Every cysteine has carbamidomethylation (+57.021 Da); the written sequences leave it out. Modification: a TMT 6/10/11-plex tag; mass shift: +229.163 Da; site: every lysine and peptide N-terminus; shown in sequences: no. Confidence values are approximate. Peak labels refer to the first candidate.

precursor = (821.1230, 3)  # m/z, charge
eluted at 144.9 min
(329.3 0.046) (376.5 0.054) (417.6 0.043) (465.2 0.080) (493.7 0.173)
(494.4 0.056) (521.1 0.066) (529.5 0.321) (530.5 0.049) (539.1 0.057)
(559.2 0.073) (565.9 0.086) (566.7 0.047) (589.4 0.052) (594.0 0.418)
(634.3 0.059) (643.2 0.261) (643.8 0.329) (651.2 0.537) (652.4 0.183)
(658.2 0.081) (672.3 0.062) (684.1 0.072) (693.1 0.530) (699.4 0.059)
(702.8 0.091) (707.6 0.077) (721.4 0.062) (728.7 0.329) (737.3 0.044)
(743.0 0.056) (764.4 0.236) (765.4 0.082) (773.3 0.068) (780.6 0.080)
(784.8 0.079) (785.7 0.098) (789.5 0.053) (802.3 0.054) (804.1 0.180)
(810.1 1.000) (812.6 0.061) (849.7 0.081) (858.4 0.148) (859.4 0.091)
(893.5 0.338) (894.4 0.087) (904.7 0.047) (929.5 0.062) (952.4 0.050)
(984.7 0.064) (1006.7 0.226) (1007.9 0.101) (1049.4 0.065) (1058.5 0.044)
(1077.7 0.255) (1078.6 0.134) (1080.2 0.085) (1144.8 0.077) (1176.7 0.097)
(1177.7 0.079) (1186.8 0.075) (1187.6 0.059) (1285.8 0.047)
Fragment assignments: 651.2 is y5, 693.1 is b12++, 594.0 is b10++, 893.5 is y7, 643.8 is b11++, 728.7 is b13++, 529.5 is b9++ or y15-H2O+++, 1077.7 is y9, 764.4 is y6, 1006.7 is y8, 652.4 is y5 isotope, 858.4 is b6 or y16-H2O++, 1078.6 is y9 isotope, 1007.9 is y8 isotope, 1176.7 is y10, 702.8 is y12++, 894.4 is y7 isotope, 765.4 is y6 isotope, 849.7 is b15++, 1177.7 is y10 isotope, 1186.8 is b10, 559.2 is b3, 684.1 is b12-H2O++, 672.3 is b4, 929.5 is b7, 1187.6 is b10 isotope, 1285.8 is b11
Best candidate: TLDLGEAGAEVVAIELPHLER
ID confidence: 99%
Modified residues: only the fixed ones
Molecular formula: C106[13C]4H182N27[15N]O35
Calculated monoisotopic mass: 2460.3427 Da
Matched intensity: 58%
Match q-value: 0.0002
Organism: Paratrimastix pyriformis
Measured neutral mass: 2460.347 Da
Order not fixed by the main ion series: T1-D3, G5-A7, G8-A9, P17-R21

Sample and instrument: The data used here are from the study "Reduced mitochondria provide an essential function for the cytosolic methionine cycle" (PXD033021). Biological source: Paratrimastix pyriformis. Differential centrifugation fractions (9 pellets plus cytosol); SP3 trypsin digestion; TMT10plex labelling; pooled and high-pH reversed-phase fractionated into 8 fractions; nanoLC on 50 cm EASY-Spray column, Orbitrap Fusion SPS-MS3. The sample: material: cells; tmt channels: differential centrifugation subcellular fractions (LOPIT). Protease for the digest: trypsin. For these measurements the instrument was Orbitrap Fusion and fragmentation was done by CID. Fragment tolerance: 0.5 m/z.